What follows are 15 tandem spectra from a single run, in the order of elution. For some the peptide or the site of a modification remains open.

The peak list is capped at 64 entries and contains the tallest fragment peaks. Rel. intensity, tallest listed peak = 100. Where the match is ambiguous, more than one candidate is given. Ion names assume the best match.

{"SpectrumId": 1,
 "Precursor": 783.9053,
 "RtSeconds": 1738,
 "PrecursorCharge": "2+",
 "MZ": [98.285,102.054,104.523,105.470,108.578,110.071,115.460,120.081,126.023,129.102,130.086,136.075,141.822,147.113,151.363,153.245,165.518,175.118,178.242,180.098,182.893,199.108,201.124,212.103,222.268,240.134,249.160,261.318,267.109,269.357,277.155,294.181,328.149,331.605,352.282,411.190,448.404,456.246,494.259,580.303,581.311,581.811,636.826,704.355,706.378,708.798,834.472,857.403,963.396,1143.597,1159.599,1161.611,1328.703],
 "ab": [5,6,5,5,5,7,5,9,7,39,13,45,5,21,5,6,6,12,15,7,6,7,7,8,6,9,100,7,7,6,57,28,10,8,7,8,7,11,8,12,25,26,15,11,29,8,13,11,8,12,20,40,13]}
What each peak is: 102.054 = immonium E; 120.081 = immonium F; 129.102 = y1-H2O+; 130.086 = y1-NH3+; 136.075 = immonium Y; 147.113 = y1+; 199.108 = internal PT; 249.160 = a2+; 277.155 = b2+; 294.181 = y2+; 328.149 = internal EPT; 456.246 = internal PTEK; 494.259 = y4+; 581.311 = y10++; 581.811 = y10++ 13C; 636.826 = y11-H2O++; 706.378 = y6+; 834.472 = y7+; 1143.597 = y10-H2O+; 1161.611 = y10+
Candidates, best first:
1. YLEPTEKP[+15.9949]VAEFK - moderate, 75%
2. none of these - very weak, 25%
Measured neutral mass: 1565.796 Da

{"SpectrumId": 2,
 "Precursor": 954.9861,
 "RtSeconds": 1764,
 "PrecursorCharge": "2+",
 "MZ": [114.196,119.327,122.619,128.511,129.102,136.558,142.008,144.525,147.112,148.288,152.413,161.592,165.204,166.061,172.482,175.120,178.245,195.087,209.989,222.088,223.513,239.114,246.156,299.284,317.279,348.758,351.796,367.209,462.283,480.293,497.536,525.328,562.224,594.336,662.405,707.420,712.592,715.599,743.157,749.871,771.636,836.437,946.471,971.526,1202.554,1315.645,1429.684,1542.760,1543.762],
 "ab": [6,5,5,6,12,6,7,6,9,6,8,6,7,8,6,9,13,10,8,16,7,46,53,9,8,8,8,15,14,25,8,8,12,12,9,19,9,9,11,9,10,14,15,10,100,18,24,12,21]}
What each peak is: 175.120 = y1+; 239.114 = b2+; 246.156 = y2+; 367.209 = b3+; 462.283 = b4-H2O+; 480.293 = b4+; 562.224 = y4-NH3+; 594.336 = b5+; 707.420 = b6+; 946.471 = prec-NH3++; 1202.554 = y10+; 1315.645 = y11+; 1429.684 = y12+; 1542.760 = y13+; 1543.762 = y13+ 13C
Candidates, best first:
1. THKLNLPQNVNAW[+31.9898]DAR - very weak, 35%
2. none of these - moderate, 65%
Measured neutral mass: 1907.958 Da

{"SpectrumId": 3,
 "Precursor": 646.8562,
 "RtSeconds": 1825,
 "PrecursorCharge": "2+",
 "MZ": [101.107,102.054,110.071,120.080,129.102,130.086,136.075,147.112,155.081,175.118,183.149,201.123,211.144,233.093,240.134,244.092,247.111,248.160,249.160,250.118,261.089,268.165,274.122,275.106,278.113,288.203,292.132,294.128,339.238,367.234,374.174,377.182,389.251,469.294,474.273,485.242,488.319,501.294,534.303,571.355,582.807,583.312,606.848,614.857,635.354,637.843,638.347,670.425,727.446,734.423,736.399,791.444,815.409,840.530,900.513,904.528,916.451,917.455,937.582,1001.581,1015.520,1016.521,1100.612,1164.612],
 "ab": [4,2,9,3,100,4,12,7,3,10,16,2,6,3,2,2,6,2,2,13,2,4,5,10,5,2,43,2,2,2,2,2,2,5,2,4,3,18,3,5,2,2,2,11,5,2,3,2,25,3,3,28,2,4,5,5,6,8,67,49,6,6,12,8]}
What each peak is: 101.107 = a1+; 175.118 = y1+; 268.165 = internal PIG; 274.122 = b2-H2O+; 275.106 = b2-NH3+; 288.203 = y2+; 292.132 = b2+; 367.234 = internal PIGV; 374.174 = internal M[+31.9898]PI; 389.251 = y3+; 469.294 = y9-CH4SO++; 485.242 = b4-NH3+; 488.319 = y4+; 501.294 = y9++; 571.355 = y5-CH4SO+; 582.807 = y10++; 583.312 = y10++ 13C; 614.857 = prec-CH4SO++; 635.354 = y5+; 638.347 = prec-NH3++; 670.425 = y6-CH4SO+; 727.446 = y7-CH4SO+; 734.423 = y6+; 791.444 = y7+; 840.530 = y8-CH4SO+; 904.528 = y8+; 937.582 = y9-CH4SO+; 1001.581 = y9+; 1100.612 = y10-CH4SO+; 1164.612 = y10+
Candidates, best first:
1. KM[+31.9898]PIGVM[+15.9949]VTLR - strong, 90%
Modifications: dioxidation on M2 and oxidation on M7 | Molecular formula: C55H101N15O16S2 | Error: -1.1 ppm | Protein's organism: Prevotella intermedia | Measured neutral mass: 1291.698 Da

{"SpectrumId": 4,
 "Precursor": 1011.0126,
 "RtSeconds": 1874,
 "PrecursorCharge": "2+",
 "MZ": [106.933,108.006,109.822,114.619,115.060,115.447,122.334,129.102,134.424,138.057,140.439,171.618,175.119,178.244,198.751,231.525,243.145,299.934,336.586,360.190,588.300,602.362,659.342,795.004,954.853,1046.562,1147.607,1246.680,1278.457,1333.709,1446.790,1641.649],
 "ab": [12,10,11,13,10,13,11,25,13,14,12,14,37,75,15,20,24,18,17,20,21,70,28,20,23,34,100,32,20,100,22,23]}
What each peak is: 175.119 = y1+; 243.145 = internal NK; 602.362 = y6+; 1046.562 = y10+; 1147.607 = y11+; 1246.680 = y12+; 1333.709 = y13+; 1446.790 = y14+
Candidates, best first:
1. VDDSGTISVTSNKN[+0.9840]GASVLR - strong, 85%
2. none of these - very weak, 15%
Modifications: deamidation on N14 | Molecular formula: C82H141N25O34 | Error: +1.7 ppm | Protein's organism: Prevotella intermedia | Measured neutral mass: 2020.011 Da

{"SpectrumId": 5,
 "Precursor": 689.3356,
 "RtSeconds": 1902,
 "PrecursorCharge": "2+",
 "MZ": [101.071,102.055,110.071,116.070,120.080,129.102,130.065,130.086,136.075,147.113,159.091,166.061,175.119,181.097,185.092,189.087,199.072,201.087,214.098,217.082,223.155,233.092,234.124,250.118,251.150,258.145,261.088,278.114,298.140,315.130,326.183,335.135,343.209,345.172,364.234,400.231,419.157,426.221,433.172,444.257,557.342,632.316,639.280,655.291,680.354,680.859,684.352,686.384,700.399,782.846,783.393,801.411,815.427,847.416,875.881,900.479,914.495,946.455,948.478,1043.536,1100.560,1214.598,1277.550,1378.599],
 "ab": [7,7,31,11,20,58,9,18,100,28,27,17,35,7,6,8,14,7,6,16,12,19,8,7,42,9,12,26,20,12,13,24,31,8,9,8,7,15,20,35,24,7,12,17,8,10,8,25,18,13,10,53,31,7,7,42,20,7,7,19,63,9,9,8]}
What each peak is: 102.055 = immonium E; 136.075 = immonium Y; 175.119 = y1+; 201.087 = internal GE[+14.0157]; 250.118 = a2+; 261.088 = b2-NH3+; 278.114 = b2+; 315.130 = internal NGE[+14.0157]; 326.183 = y3-NH3+; 335.135 = b3+; 343.209 = y3+; 444.257 = y4+; 557.342 = y5+; 686.384 = y6+; 783.393 = y7-H2O+; 801.411 = y7+; 900.479 = y8+; 1043.536 = y9+; 1100.560 = y10+; 1214.598 = y11+
Candidates, best first:
1. YNGE[+14.0157]VDEITPAR - strong, 85%
2. none of these - very weak, 15%
Modifications: methylation on E4 | Molecular formula: C59H92N16O22 | Error: -0.4 ppm | Protein's organism: Prevotella intermedia | Measured neutral mass: 1376.657 Da

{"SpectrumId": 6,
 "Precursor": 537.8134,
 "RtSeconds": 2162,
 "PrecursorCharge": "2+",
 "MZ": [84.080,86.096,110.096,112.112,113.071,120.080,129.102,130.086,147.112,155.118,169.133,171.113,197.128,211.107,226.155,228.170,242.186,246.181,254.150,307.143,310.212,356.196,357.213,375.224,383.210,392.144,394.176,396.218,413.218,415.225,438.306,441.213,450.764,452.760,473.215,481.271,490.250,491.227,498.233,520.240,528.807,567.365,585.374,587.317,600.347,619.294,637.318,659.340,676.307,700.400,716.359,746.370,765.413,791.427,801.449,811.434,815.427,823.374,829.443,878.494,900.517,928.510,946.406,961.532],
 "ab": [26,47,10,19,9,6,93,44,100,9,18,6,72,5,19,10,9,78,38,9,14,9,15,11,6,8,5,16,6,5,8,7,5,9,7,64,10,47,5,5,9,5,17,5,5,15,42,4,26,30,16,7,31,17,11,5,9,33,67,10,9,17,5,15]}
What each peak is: no assignments
Candidates, best first: no reliable match
Measured neutral mass: 1073.612 Da

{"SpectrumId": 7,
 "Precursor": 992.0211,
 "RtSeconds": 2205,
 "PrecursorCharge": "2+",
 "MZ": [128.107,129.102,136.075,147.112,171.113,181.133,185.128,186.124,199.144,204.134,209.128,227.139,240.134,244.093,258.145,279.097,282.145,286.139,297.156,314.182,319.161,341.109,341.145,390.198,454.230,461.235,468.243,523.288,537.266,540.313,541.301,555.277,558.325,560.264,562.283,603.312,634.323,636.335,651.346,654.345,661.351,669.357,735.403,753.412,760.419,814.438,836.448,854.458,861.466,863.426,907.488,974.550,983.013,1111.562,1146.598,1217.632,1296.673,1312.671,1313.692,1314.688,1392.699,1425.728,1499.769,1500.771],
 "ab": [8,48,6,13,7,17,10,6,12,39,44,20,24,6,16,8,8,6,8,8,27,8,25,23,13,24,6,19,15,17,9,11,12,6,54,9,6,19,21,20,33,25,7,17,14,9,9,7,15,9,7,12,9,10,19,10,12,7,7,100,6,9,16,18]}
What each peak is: 128.107 = a1+; 129.102 = y1-H2O+; 147.112 = y1+; 186.124 = y2-H2O+; 199.144 = a2+; 204.134 = y2+; 209.128 = b2-H2O+; 227.139 = b2+; 240.134 = internal EK-H2O; 244.093 = internal AGD; 258.145 = internal EK; 286.139 = internal GDL; 297.156 = internal QPA; 314.182 = internal KGQ; 319.161 = y3+; 341.145 = internal PAGD; 390.198 = y4+; 454.230 = internal PAGDL; 461.235 = y5+; 523.288 = b5-H2O+; 541.301 = b5+; 555.277 = internal PAGDLT; 562.283 = y6+; 603.312 = b12-H2O++; 651.346 = b6-H2O+; 661.351 = y7+; 669.357 = b6+; 760.419 = y8+; 814.438 = y17++; 861.466 = y9+; 974.550 = y10+; 983.013 = prec-H2O++; 1146.598 = y12+; 1217.632 = y13+; 1296.673 = y14-H2O+; 1314.688 = y14+; 1425.728 = y15-NH3+; 1499.769 = y16+; 1500.771 = y16+ 13C
Candidates, best first:
1. [+42.0106]-LAEKGQPAGDLTVVTAADGK - strong, 90%
Modifications: acetylation on the N-terminus | Molecular formula: C85H143N23O31 | Error: -2.2 ppm | Measured neutral mass: 1982.028 Da

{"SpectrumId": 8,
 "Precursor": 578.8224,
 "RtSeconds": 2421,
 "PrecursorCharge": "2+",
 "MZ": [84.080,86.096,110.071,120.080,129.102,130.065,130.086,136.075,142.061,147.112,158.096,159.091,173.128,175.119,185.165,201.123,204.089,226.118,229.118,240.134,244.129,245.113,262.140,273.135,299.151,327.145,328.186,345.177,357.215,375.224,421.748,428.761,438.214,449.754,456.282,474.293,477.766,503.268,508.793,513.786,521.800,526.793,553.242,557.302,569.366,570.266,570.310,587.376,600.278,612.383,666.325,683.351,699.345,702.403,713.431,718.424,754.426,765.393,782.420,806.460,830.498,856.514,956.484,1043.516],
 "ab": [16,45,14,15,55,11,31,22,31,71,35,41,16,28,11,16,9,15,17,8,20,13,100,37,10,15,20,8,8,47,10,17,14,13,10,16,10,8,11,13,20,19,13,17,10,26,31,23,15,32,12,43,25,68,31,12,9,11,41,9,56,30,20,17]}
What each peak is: 84.080 = immonium K-NH3; 86.096 = immonium L/I; 129.102 = y1-H2O+; 130.086 = y1-NH3+; 147.112 = y1+; 159.091 = immonium W; 201.123 = internal DL-CO; 229.118 = internal DL; 244.129 = y2-H2O+; 245.113 = y2-NH3+; 262.140 = y2+; 299.151 = a2+; 327.145 = b2+; 328.186 = internal DLV; 357.215 = y3-H2O+; 375.224 = y3+; 438.214 = b3-NH3+; 456.282 = y4-H2O+; 474.293 = y4+; 508.793 = y8++; 553.242 = b4-NH3+; 569.366 = y5-H2O+; 570.266 = b4+; 570.310 = prec-NH3++; 587.376 = y5+; 666.325 = b5-NH3+; 683.351 = b5+; 702.403 = y6+; 754.426 = a6+; 765.393 = b6-NH3+; 782.420 = b6+; 830.498 = y7+
Candidates, best first:
1. [+26.0157]-NWKDLVIDK - strong, 90%
Modifications: an acetaldehyde adduct on the N-terminus | Error: +1.2 ppm | Measured neutral mass: 1155.630 Da

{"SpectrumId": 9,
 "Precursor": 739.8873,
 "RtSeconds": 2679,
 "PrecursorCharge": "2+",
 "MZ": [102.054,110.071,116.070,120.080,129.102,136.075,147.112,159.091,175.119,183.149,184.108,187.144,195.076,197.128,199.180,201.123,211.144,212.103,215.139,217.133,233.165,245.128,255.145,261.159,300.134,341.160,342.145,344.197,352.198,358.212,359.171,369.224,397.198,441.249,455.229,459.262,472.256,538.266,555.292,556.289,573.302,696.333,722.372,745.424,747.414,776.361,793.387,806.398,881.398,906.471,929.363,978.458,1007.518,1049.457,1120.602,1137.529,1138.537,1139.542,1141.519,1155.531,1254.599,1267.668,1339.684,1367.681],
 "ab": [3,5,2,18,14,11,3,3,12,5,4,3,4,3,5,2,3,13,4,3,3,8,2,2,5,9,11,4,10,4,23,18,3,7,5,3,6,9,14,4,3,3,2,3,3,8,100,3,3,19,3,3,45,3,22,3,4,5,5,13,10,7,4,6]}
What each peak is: 120.080 = immonium F; 175.119 = y1+; 183.149 = internal IP-CO; 184.108 = a2+; 187.144 = internal LT-CO; 195.076 = b2-NH3+; 197.128 = internal LT-H2O; 211.144 = internal IP; 212.103 = b2+; 215.139 = internal LT; 217.133 = internal PF-CO; 233.165 = internal FL-CO; 245.128 = internal PF; 261.159 = internal FL; 341.160 = b3-H2O+; 342.145 = b3-NH3+; 358.212 = internal PFL; 359.171 = b3+; 397.198 = y7++; 455.229 = b4-NH3+; 459.262 = internal PFLT; 472.256 = b4+; 555.292 = b5-H2O+; 573.302 = b5+; 696.333 = y6+; 776.361 = y7-NH3+; 793.387 = y7+; 906.471 = y8+; 1007.518 = y9+; 1120.602 = y10+; 1267.668 = y11+
Candidates, best first:
1. NPFLTIPTSVM[+31.9898]AR - strong, 85%
2. none of these - very weak, 15%
Modifications: dioxidation on M11 | Molecular formula: C65H107N17O20S | Error: +0.1 ppm | Measured neutral mass: 1477.760 Da

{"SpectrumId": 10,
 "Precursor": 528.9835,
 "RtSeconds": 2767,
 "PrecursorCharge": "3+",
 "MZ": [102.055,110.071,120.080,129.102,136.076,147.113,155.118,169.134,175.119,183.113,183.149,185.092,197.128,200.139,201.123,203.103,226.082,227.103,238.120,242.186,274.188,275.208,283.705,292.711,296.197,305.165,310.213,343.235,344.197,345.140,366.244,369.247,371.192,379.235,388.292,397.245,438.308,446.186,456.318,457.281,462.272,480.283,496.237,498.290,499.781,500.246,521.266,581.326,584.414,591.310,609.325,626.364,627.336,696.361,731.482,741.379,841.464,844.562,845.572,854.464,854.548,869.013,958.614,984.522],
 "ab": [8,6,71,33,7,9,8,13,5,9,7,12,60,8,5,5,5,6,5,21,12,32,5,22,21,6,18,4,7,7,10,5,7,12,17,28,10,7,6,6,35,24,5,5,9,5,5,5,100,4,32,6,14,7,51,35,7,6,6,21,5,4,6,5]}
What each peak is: 102.055 = immonium E; 120.080 = immonium F; 129.102 = y1-H2O+; 147.113 = y1+; 169.134 = a2+; 183.113 = internal VT-H2O; 185.092 = internal TT-H2O; 197.128 = b2+; 201.123 = internal VT; 203.103 = internal TT; 242.186 = internal IK; 275.208 = y2+; 292.711 = y5++; 296.197 = b3+; 310.213 = internal PVI; 344.197 = internal FPV; 345.140 = internal TEN; 366.244 = y6++; 369.247 = a4+; 379.235 = b4-H2O+; 388.292 = y3+; 397.245 = b4+; 438.308 = internal PVIK; 446.186 = internal TTEN; 457.281 = internal IFPV; 480.283 = b5-H2O+; 498.290 = b5+; 584.414 = y5+; 609.325 = b6-H2O+; 627.336 = b6+; 731.482 = y6+; 741.379 = b7+; 844.562 = y7+; 845.572 = y7+ 13C; 854.464 = b8+; 958.614 = y8+
Candidates, best first:
1. [+26.0157]-IGVTTENIFPVIKK - strong, 90%
Modifications: an acetaldehyde adduct on the N-terminus | Error: -0.0 ppm | Measured neutral mass: 1583.929 Da

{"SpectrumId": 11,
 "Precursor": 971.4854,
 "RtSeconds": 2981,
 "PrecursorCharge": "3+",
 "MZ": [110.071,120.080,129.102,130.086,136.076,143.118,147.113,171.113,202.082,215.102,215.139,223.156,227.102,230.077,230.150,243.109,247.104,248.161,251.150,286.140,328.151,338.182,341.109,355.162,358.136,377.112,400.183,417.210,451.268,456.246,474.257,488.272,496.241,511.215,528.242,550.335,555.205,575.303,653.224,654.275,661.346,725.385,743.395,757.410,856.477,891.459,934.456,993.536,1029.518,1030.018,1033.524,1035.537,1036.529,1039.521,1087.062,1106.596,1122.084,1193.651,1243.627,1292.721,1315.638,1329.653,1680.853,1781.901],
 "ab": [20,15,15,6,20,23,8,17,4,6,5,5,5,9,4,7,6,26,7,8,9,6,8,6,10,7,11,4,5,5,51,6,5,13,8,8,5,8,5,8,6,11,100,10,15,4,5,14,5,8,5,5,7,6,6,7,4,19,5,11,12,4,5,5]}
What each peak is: no assignments
Candidates, best first: unassigned
Measured neutral mass: 2911.434 Da

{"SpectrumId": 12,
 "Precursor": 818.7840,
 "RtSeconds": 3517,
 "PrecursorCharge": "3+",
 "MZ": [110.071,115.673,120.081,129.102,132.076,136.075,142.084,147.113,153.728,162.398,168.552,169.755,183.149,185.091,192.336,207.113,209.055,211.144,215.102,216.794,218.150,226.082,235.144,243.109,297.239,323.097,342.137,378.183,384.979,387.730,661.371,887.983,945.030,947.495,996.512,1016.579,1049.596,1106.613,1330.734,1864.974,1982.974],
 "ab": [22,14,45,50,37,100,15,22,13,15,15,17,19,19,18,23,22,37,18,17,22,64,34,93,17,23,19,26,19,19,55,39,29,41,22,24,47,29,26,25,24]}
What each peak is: 129.102 = y1-H2O+; 147.113 = y1+; 218.150 = y2+; 226.082 = b2-NH3+; 243.109 = b2+; 378.183 = y3+; 387.730 = y7++; 661.371 = y6+; 887.983 = y16++; 1016.579 = y9+; 1049.596 = y19++; 1106.613 = y20++; 1330.734 = y12+
Candidates, best first:
1. NQNPIITLETADKQ[+0.9840]LLGLIC[+57.0215]AK - strong, 85%
2. none of these - very weak, 15%
Modifications: deamidation on Q14 and carbamidomethylation on C20 | Molecular formula: C107H184N28O35S | Error: +4.2 ppm | Protein's organism: Prevotella intermedia | Measured neutral mass: 2453.330 Da

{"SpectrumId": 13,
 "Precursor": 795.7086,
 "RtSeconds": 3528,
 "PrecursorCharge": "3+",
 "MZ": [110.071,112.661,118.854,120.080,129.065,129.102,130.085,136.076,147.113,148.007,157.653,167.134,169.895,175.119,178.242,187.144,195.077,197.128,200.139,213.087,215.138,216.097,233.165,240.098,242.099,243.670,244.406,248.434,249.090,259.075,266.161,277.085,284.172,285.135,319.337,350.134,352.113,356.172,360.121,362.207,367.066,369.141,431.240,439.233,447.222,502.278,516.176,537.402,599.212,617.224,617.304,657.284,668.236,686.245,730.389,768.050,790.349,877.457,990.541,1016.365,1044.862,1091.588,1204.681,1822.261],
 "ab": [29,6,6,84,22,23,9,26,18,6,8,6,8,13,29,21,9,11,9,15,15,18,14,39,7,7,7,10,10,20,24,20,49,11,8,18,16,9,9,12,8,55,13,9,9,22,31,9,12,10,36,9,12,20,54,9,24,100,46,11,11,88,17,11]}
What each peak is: 110.071 = immonium H; 120.080 = immonium F; 129.102 = y1-H2O+; 130.085 = y1-NH3+; 147.113 = y1+; 187.144 = internal IT-CO; 197.128 = internal IT-H2O; 215.138 = internal IT; 216.097 = internal SQ; 240.098 = b2+; 249.090 = internal M[+15.9949]T; 259.075 = internal EM[+15.9949]-H2O; 266.161 = y2-H2O+; 277.085 = internal EM[+15.9949]; 284.172 = y2+; 285.135 = internal FH; 350.134 = internal SDF; 352.113 = b3-NH3+; 356.172 = internal AFH; 362.207 = internal FIT; 369.141 = b3+; 431.240 = y3+; 439.233 = y7++; 447.222 = internal FIDA; 502.278 = y4+; 516.176 = b4+; 599.212 = b5-H2O+; 617.224 = b5+; 617.304 = y5+; 686.245 = b6-H2O+; 730.389 = y6+; 877.457 = y7+; 990.541 = y8+; 1016.365 = b9-H2O+; 1091.588 = y9+; 1204.681 = y10+
Candidates, best first:
1. [-18.0106]-EQEM[+15.9949]TSQSDFITLFIDAFHK - moderate, 75%
2. none of these - very weak, 25%
Measured neutral mass: 2384.104 Da

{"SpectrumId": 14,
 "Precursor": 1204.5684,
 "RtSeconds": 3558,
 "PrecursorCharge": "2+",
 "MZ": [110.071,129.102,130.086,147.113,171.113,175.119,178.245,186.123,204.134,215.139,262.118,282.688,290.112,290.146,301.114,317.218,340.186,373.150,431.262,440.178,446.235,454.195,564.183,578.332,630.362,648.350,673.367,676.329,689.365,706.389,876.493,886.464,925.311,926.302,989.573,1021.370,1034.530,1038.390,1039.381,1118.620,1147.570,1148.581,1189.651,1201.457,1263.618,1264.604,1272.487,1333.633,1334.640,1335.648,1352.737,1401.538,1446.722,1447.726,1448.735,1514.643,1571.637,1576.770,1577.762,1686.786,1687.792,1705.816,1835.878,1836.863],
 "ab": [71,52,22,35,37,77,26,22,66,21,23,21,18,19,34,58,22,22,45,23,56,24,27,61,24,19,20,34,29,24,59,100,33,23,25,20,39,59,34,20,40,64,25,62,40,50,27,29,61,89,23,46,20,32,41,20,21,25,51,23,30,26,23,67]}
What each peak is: 171.113 = b2+; 175.119 = y1+; 290.146 = y2+; 446.235 = y4+; 676.329 = y6+; 886.464 = y8+; 1148.581 = y10+; 1334.640 = y12+; 1335.648 = y12+ 13C; 1447.726 = y13+; 1448.735 = y13+ 13C; 1576.770 = y14+; 1686.786 = y15-H2O+; 1687.792 = y15-NH3+
Candidates, best first:
1. GLDATVM[+15.9949]QEIADN[+0.9840]FPITEGVDR - weak, 45%
2. GLDATVM[+15.9949]Q[+0.9840]EIADNFPITEGVDR - very weak, 10%
3. none of these - weak, 45%
The fragments leave the site open.
Measured neutral mass: 2407.122 Da

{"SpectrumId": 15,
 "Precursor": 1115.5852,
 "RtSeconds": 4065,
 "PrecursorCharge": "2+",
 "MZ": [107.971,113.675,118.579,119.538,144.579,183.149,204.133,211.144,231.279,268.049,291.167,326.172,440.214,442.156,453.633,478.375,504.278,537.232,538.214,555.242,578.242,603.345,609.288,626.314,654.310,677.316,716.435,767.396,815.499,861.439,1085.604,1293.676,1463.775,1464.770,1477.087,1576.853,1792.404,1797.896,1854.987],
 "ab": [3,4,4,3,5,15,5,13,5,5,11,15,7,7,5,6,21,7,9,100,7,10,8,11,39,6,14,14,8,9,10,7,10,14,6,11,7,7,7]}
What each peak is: 183.149 = a2+; 204.133 = y2+; 211.144 = b2+; 291.167 = y3+; 326.172 = b3+; 440.214 = b4+; 504.278 = y5+; 537.232 = b5-H2O+; 538.214 = b5-NH3+; 555.242 = b5+; 603.345 = y6+; 626.314 = a6+; 654.310 = b6+; 716.435 = y7+; 767.396 = b7+; 815.499 = y8+; 1293.676 = y12+; 1463.775 = y14+; 1464.770 = y14+ 13C; 1576.853 = y15+
Candidates, best first:
1. [+26.0157]-LADNDVIAVDAYEVLVNVSGK - strong, 90%
Modifications: an acetaldehyde adduct on the N-terminus | Error: +1.3 ppm | Measured neutral mass: 2229.156 Da

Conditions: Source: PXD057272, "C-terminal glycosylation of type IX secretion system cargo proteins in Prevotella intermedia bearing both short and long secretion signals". The sample material stems from Prevotella intermedia ATCC 25611 = DSM 20706. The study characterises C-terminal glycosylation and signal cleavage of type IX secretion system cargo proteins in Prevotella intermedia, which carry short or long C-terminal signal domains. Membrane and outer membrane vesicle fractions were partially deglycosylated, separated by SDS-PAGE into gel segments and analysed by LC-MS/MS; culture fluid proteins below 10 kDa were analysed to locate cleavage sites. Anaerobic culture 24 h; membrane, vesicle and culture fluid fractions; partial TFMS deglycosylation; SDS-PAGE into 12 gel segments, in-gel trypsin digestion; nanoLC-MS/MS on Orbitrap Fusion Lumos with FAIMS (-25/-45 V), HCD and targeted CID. Conditions of this sample: strain: ATCC 25611; medium: brain-heart infusion and tryptic soy broth with hemin, vitamin K and cysteine; time: 24 h growth. Cleavage enzyme: trypsin. The data come from Orbitrap Fusion Lumos.